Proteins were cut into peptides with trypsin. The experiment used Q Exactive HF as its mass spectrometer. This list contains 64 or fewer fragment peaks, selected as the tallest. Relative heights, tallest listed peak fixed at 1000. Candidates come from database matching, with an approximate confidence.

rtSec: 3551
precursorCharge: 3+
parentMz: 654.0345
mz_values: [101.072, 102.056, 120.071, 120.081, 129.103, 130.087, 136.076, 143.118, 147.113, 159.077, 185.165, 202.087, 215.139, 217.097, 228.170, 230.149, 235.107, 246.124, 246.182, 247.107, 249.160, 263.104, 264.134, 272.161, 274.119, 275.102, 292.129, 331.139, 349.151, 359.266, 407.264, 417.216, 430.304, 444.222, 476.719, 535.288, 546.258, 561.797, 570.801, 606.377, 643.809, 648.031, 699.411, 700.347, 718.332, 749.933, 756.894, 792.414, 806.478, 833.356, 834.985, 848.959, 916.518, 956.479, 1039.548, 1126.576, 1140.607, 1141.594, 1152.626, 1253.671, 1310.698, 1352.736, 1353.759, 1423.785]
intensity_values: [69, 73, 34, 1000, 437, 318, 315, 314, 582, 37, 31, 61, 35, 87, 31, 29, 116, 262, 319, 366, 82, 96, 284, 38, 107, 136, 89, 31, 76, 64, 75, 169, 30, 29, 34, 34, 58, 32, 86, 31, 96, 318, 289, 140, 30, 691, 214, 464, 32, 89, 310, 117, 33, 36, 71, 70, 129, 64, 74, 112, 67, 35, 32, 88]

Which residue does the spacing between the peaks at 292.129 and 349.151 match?
That is a gap of 57.022, so it matches glycine (G) (residue mass 57.021).

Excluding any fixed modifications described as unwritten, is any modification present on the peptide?
The answer is no.

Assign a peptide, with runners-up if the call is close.
QYGITGENVRGELLALVK
ID confidence: high, 99%

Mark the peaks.
ion	m/z
a1	101.072
immonium E	102.056
y1-H2O	129.103
y1-NH3	130.087
immonium Y	136.076
y1	147.113
internal-TG	159.077
internal-IT	215.139
y2-H2O	228.170
y2	246.182
a2	264.134
internal-GIT	272.161
b2-H2O	274.119
b2-NH3	275.102
b2	292.129
b3-H2O	331.139
b3	349.151
y3	359.266
y4	430.304
b4-H2O	444.222
b5-NH3	546.258
y11^2	606.377
b12-H2O^2	643.809
p-H2O^3	648.031
y13^2	699.411
b13-H2O^2	700.347
y14^2	749.933
b14-H2O^2	756.894
b15-H2O^2	792.414
y15^2	806.478
y16^2	834.985
b16-H2O^2	848.959
y17^2	916.518

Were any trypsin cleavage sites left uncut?
1 (after R10).

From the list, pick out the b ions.
b2 and b3.

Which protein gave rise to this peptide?
CDK5 regulatory subunit-associated protein 3 (CDK5RAP3, Q96JB5), residues 167 to 184.

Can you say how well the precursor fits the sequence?
The theoretical m/z is 654.0336, which gives an error of +1.4 ppm.